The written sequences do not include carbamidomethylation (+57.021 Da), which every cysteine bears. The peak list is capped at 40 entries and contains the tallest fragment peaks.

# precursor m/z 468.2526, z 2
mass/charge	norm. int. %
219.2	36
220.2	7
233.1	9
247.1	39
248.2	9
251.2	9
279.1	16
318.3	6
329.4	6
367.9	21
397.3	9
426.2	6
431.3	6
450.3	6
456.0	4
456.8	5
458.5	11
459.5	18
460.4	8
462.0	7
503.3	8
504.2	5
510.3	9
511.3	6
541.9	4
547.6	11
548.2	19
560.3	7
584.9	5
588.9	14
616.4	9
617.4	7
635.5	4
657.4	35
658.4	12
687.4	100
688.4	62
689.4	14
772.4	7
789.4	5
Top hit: YDFIIHK (prob. 98%)
PTMs: none
Chemical formula: C46H66N10O11
Mass error: -0.6 ppm
Bond coverage: 5 of 6
Species: Magallana gigas
Annotated peaks:
* 251.2 = a2+
* 279.1 = b2+
* 329.4 = y5++
* 397.3 = y3+
* 426.2 = b3+
* 459.5 = parent-H2O++
* 510.3 = y4+
* 657.4 = y5+
* 658.4 = y5+ 13C
* 772.4 = y6+
* 789.4 = b6+

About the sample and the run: The biological material was derived from Magallana gigas. The enzyme used for digestion was trypsin. Fragment tolerance: 0.5 m/z.